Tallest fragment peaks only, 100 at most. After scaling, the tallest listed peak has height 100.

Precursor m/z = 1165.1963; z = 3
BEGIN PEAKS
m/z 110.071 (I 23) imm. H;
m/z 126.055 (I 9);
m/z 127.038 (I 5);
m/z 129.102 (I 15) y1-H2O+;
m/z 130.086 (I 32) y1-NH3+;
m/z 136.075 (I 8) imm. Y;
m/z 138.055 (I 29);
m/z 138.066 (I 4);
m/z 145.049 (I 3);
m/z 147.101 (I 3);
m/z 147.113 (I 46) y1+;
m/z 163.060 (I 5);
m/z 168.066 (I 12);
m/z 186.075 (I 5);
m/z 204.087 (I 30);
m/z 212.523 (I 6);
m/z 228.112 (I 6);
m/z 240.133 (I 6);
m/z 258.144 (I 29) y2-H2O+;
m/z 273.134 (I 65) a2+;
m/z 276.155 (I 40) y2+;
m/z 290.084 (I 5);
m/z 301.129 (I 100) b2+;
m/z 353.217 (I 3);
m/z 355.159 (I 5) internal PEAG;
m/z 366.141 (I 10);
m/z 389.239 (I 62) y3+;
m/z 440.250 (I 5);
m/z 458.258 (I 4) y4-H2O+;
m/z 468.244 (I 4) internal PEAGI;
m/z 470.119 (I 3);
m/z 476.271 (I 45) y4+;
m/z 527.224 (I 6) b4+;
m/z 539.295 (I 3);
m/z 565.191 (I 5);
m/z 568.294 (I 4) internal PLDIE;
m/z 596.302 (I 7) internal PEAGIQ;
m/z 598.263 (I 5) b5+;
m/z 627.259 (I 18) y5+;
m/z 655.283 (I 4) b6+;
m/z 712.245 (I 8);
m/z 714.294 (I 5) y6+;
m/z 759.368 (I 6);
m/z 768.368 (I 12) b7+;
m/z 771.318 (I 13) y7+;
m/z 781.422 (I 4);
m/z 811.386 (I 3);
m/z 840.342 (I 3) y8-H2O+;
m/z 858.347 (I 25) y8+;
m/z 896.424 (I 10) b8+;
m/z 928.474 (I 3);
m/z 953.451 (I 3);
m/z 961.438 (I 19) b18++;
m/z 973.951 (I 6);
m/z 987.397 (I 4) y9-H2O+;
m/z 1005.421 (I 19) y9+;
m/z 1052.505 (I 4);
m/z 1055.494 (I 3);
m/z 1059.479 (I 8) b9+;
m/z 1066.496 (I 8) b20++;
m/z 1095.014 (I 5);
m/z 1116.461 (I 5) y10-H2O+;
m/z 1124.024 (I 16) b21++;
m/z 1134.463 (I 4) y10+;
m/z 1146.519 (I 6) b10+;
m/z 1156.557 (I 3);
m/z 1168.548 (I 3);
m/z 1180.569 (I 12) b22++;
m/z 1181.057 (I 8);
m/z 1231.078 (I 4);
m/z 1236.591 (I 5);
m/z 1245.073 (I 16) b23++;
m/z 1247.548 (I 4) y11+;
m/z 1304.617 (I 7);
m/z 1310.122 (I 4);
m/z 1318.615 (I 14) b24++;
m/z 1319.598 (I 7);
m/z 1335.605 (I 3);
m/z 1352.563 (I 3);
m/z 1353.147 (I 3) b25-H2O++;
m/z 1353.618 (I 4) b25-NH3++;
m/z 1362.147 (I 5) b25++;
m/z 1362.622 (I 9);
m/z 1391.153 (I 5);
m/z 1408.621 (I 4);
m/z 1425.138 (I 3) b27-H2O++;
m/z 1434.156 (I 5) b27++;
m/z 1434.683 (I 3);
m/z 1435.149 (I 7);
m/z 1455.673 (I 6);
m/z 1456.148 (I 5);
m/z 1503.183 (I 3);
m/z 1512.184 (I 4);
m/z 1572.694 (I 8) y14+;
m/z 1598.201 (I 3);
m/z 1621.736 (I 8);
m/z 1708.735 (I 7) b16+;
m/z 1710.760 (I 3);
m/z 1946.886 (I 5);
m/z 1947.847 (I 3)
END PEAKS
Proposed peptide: HYPEAGIQYSSTTTGDGRPLDIEFSGSC[+47.9847]SLEK, highly likely, 90%
Modifications: trioxidation on C28
Molecular formula: C148H225N39O57S
Calculated mass: 3492.5627 Da
Precursor mass error: +1.2 ppm
Intensity explained: 70%
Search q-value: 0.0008
Precursor neutral mass: 3492.567 Da
Stretches of unproven order: H1-Y2, P3-E4, S11-D16, G17-R18, P19-L20

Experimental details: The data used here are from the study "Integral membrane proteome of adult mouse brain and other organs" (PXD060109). This sample is of Mus musculus origin. Conditions of this sample: genotype: wild type; material: bladder; extract: integral membrane fraction (carbonate-extracted); time: adult. The protein sample was treated with trypsin for digestion.